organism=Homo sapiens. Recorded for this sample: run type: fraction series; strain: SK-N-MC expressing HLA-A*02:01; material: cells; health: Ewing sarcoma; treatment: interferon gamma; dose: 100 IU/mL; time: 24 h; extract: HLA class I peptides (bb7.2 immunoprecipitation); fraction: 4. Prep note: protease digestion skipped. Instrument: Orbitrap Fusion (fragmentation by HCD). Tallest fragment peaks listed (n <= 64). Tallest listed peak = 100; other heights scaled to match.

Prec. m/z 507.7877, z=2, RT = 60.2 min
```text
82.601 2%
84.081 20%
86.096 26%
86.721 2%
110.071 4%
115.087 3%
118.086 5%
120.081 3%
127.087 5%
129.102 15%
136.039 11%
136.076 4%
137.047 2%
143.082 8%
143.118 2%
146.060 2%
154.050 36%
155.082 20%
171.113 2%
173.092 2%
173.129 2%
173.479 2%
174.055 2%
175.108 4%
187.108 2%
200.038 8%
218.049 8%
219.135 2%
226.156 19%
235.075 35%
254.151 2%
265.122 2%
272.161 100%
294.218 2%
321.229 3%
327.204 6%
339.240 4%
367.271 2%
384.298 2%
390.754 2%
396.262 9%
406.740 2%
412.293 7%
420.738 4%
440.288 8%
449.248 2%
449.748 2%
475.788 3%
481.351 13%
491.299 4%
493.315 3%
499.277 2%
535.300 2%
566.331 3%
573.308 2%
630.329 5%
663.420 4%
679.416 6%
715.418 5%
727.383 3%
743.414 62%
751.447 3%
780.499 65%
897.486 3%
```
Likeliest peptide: SM(ox)PKIGIPGV - 0.99
Modified residues: oxidation on M2 | Formula: C45H79N11O13S | Calculated mass: 1013.5580 Da | Precursor error: +2.8 ppm | Matched intensity: 70% | Bonds covered: 6 of 9 | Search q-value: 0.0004 | From protein: Neuroblast differentiation-associated protein AHNAK (AHNAK, Q09666) | Protein's organism: Homo sapiens | Precursor neutral mass: 1013.561 Da
Identified fragments: {"y1": 118.086, "y2": 175.108, "y3": 272.161, "y8": 780.499, "y8^2": 390.754, "b2": 235.075, "b5": 573.308, "b6": 630.329, "b7": 743.414, "b8^2": 420.738, "b9": 897.486, "b9^2": 449.248, "y3-H2O": 254.151, "b6-CH4SO": 566.331, "b7-CH4SO": 679.416, "a7": 715.418, "p-CH4SO^2": 475.788, "p-NH3^2": 499.277, "internal PG-CO": 127.087, "internal IG-CO": 143.118, "internal PG": 155.082, "internal IG": 171.113, "internal PK": 226.156, "internal PKI": 339.240, "internal PKIG": 396.262, "internal KIGI": 412.293, "immonium K-NH3": 84.081, "immonium L/I": 86.096}